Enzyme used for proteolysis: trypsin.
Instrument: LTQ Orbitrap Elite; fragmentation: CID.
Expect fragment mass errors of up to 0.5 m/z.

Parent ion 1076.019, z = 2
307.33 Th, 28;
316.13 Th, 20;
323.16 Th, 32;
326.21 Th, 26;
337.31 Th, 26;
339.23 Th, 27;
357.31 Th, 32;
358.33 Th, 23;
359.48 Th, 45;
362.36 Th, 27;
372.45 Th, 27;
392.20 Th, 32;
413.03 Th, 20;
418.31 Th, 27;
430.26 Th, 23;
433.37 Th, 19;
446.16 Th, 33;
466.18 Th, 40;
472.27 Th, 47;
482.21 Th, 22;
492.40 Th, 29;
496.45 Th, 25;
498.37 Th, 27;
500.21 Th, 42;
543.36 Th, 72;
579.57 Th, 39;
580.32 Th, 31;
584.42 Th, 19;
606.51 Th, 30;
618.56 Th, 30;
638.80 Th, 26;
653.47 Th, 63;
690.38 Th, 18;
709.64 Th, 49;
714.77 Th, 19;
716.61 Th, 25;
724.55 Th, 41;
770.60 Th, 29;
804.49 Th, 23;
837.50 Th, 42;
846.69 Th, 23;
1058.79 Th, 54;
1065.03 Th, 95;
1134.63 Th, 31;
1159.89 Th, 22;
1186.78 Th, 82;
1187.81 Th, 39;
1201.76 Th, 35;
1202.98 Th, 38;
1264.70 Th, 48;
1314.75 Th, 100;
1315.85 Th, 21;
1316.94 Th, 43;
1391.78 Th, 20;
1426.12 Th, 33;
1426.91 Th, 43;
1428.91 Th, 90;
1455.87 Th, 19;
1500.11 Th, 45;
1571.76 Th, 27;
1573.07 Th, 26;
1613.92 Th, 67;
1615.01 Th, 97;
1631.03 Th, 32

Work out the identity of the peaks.
  580.32 b5
  653.47 y5
  714.77 b12(2+)
  724.55 y6
  837.50 b7 or y7
  1186.78 b10
  1187.81 b10+i
  1201.76 y10
  1314.75 b11 or y11
  1613.92 b14

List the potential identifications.
1. SEEYAEQLHVQLADKDLY, probability 0.98

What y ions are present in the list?
y5, y6 and y10.

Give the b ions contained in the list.
b5, b10, b12 and b14.

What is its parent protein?
Outer dense fiber protein 2 (Odf2, A3KGV1), residues 416 to 433.

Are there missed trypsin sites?
1, located after K15.